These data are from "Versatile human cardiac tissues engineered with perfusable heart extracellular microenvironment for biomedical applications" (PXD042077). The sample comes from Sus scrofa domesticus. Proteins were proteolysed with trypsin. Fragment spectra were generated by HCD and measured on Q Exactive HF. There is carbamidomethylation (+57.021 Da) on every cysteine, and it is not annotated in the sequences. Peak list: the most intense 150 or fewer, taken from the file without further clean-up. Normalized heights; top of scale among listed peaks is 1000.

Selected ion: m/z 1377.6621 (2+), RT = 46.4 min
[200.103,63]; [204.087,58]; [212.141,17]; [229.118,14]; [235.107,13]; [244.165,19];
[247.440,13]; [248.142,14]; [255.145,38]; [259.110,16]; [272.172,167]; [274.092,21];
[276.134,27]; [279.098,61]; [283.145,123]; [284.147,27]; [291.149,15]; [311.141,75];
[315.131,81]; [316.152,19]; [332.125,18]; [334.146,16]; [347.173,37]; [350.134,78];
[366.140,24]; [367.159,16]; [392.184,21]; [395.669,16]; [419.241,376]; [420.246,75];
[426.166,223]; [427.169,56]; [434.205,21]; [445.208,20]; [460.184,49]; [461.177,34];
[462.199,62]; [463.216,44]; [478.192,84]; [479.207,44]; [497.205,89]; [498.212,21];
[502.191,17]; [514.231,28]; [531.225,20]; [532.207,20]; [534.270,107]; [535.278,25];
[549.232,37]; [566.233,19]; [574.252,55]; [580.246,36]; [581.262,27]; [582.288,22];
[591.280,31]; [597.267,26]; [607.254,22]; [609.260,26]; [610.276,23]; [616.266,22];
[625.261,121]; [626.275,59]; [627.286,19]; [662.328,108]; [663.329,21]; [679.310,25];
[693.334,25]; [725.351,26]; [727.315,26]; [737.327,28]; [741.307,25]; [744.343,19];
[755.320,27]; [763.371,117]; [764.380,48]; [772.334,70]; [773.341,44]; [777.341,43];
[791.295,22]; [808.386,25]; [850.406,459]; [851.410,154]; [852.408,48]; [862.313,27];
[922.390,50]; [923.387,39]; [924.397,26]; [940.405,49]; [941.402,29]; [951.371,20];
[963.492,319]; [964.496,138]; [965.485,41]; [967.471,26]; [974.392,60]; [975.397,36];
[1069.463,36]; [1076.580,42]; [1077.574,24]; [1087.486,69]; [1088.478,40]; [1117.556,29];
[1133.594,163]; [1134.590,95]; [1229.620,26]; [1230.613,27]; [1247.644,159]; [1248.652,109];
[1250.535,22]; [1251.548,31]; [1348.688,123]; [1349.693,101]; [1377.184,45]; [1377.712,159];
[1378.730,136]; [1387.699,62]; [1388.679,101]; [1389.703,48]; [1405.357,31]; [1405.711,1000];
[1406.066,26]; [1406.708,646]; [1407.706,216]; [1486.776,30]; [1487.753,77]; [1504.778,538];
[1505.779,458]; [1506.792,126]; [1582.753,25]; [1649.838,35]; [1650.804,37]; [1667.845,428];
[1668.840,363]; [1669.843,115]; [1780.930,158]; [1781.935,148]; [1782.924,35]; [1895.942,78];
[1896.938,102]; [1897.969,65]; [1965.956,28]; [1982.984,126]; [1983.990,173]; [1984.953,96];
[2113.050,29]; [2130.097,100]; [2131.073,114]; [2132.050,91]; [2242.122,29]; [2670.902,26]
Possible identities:
1. FYDAQFSDLYVGTNGIISTQDFPR: 99%
Chemical formula: C126H180N30O40; Monoisotopic mass: 2753.2973 Da; Observed mass: 2753.310 Da
Peak labels:
- 200.103: int(AQ)
- 229.118: int(DL)
- 235.107: int(FS)
- 248.142: int(QF-CO)
- 255.145: y2-NH3
- 272.172: y2
- 276.134: int(QF)
- 279.098: int(YD)
- 283.145: a2
- 284.147: a2 M+1
- 311.141: b2
- 315.131: int(DAQ)
- 316.152: int(SDL)
- 347.173: int(AQF)
- 350.134: int(YDA)
- 392.184: int(DLY)
- 419.241: y3
- 420.246: y3 M+1
- 426.166: b3
- 427.169: b3 M+1
- 434.205: int(AQFS)
- 462.199: int(DAQF)
- 463.216: int(FSDL)
- 478.192: int(YDAQ)
- 497.205: b4
- 498.212: b4 M+1
- 534.270: y4
- 535.278: y4 M+1
- 597.267: a5
- 607.254: b5-H2O
- 625.261: b5
- 662.328: y5
- 663.329: y5 M+1
- 763.371: y6
- 764.380: y6 M+1
- 772.334: b6
- 773.341: b6 M+1
- 850.406: y7
- 851.410: y7 M+1
- 852.408: y7 M+2
- 963.492: y8
- 964.496: y8 M+1
- 974.392: b8
- 975.397: b8 M+1
- 1069.463: b9-H2O
- 1076.580: y9
- 1077.574: y9 M+1
- 1087.486: b9
- 1133.594: y10
- 1134.590: y10 M+1
- 1229.620: y11-H2O
- 1230.613: y11-NH3
- 1247.644: y11
- 1248.652: y11 M+1
- 1250.535: b10
- 1251.548: b10 M+1
- 1348.688: y12
- 1349.693: y12 M+1
- 1387.699: y13-H2O
- 1388.679: y13-NH3
- 1405.711: y13
- 1406.708: y13 M+1
- 1407.706: y13 M+2
- 1486.776: y14-H2O
- 1487.753: y14-NH3
- 1504.778: y14
- 1505.779: y14 M+1
- 1506.792: y14 M+2
- 1649.838: y15-H2O
- 1650.804: y15-NH3
- 1667.845: y15
- 1668.840: y15 M+1
- 1669.843: y15 M+2
- 1780.930: y16
- 1781.935: y16 M+1
- 1782.924: y16 M+2
- 1895.942: y17
- 1896.938: y17 M+1
- 1965.956: y18-NH3
- 1982.984: y18
- 1983.990: y18 M+1
- 2113.050: y19-NH3